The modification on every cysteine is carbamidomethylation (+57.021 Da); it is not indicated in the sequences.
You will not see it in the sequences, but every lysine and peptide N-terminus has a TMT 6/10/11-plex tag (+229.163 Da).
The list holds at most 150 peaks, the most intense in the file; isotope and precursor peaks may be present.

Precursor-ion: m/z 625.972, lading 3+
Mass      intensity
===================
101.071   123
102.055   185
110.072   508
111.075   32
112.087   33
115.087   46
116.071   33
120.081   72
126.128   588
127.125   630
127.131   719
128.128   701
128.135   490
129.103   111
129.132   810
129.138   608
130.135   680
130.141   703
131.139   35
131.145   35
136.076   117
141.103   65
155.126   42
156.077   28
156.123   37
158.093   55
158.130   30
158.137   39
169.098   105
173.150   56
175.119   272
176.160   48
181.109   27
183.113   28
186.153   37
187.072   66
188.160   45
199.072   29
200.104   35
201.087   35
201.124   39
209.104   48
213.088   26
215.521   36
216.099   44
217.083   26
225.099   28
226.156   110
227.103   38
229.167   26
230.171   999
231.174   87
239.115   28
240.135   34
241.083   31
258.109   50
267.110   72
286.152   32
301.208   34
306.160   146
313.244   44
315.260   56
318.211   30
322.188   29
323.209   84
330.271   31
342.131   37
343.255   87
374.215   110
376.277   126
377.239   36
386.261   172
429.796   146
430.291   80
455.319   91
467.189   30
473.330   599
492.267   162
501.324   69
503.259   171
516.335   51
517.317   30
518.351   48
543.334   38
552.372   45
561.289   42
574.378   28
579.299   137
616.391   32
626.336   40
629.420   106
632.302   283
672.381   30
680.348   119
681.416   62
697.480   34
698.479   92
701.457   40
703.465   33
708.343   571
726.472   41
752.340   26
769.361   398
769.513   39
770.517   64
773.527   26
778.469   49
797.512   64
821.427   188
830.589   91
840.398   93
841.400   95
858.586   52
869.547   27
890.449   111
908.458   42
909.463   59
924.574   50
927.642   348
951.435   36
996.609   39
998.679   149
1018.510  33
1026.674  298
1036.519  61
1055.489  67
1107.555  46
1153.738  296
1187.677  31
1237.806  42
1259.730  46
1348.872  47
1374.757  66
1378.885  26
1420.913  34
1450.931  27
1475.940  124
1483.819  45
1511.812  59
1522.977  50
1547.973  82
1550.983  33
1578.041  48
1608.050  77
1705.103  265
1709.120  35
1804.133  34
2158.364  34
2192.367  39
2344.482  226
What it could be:
1. FDSELSQAHEEAQR, probability 99%
Mods: only the fixed ones
Bonds covered: 12 of 13
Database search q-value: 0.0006
Protein's organism: Homo sapiens
Residues the ladder does not order: A12-Q13
Fragment ions: 175.12 y1 +R, 374.22 y3 +AQ, 503.26 y4 +E, 632.30 y5 +E, 769.36 y6 +H, 840.40 y7 +A, 1055.49 y9 +SQ, 377.24 b1 +F, 492.27 b2 +D, 579.30 b3 +S, 708.34 b4 +E, 821.43 b5 +L, 908.46 b6 +S, 1036.52 b7 +Q, 1107.56 b8 +A, 158.09 y1-17, 286.15 y2-17, 752.34 y6-17, 951.44 y8-17, 561.29 b3-18, 890.45 b6-18, 1018.51 b7-18, 680.35 a4, 467.19 internal AHEE, 101.07 immonium Q, 102.06 immonium E, 110.07 immonium H, 112.09 immonium R-17, 120.08 immonium F, 230.17 whole tag, 126.13 reporter, 127.13 reporter, 127.13 reporter, 128.13 reporter, 128.14 reporter, 129.13 reporter, 129.14 reporter, 130.14 reporter, 130.14 reporter, 131.14 reporter, 131.15 reporter, 111.08 immonium H 13C, 231.17 whole tag 13C, 841.40 y7 13C

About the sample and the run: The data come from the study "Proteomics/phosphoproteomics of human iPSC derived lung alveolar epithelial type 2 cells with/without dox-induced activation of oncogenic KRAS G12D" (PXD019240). The sample was prepared from Homo sapiens. Recorded for this sample: strain: iPSC line with NKX2-1 GFP and SFTPC tdTomato reporters; material: iPSC-derived alveolar epithelial type 2 cells; genotype: doxycycline-inducible KRAS G12D in AAVS1; extract: whole proteome; tmt mix: doxycycline vs vehicle. The digesting enzyme was trypsin. Measurements were performed with Q Exactive HF-X as the instrument. Fragment m/z values are singly charged equivalents where a charge could be assigned, and as recorded otherwise.